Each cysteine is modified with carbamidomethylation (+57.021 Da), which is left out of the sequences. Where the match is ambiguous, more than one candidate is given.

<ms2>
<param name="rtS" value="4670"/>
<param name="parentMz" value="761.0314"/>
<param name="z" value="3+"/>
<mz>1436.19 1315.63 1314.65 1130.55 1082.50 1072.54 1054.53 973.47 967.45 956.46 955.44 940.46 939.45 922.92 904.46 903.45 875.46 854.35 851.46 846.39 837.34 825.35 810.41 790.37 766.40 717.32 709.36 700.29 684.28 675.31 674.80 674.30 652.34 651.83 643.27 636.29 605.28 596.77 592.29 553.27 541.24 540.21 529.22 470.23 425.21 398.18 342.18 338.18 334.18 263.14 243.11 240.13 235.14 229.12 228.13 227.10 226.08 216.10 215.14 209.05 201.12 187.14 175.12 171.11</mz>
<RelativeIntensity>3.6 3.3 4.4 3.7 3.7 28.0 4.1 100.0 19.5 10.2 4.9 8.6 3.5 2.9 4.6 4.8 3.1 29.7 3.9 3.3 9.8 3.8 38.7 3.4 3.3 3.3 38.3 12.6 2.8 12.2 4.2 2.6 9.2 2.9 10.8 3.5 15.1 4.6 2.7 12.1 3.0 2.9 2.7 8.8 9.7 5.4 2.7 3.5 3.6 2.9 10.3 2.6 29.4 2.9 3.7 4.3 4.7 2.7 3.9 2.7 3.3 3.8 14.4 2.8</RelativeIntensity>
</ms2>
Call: M(ox)LHMNGPGINQVYTGVQSYR
ID confidence: 90%
Not ruled out: MLHM(ox)NGPGINQVYTGVQSYR, probability 10%
Modifications: oxidation on M1 | Formula: C98H153N29O30S2 | Mass error: -2.4 ppm | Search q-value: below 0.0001 | From protein: Uncharacterized protein (MEDL_53977, A0A8S3UH89) | Position in protein: 142-161 | Organism: Mytilus edulis | Neutral mass: 2280.072 Da | Order not fixed by the main ion series: M1-H3, P7-G8
Annotated peaks, taking the likeliest candidate:
175.12  y1
338.18  y2
425.21  y3
553.27  y4
652.34  y5
709.36  y6
810.41  y7
973.47  y8
1072.54  y9
1314.65  y11
398.18  b3
529.22  b4
643.27  b5
700.29  b6
854.35  b8
967.45  b9
541.24  b10^2
605.28  b11^2
955.44  y8-H2O
956.46  y8-NH3
1054.53  y9-H2O
592.29  y10-NH3^2
334.18  b3-CH4SO
636.29  b6-CH4SO
837.34  b8-NH3
903.45  b9-CH4SO
596.77  b11-NH3^2
939.45  a9
171.11  int GI
216.10  int QS
228.13  int IN
235.14  int VY-CO
243.11  int NQ
263.14  int VY
342.18  int NQV

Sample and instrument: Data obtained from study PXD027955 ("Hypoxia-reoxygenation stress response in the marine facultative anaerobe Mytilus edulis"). Organism: Mytilus edulis. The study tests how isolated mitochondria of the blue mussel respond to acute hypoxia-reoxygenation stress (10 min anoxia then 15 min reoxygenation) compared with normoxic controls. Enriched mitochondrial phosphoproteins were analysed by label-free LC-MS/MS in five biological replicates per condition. Experimental condition: material: digestive gland mitochondria; extract: phosphoprotein enrichment; treatment: normoxic control. The digestion used trypsin. MS used: Q Exactive.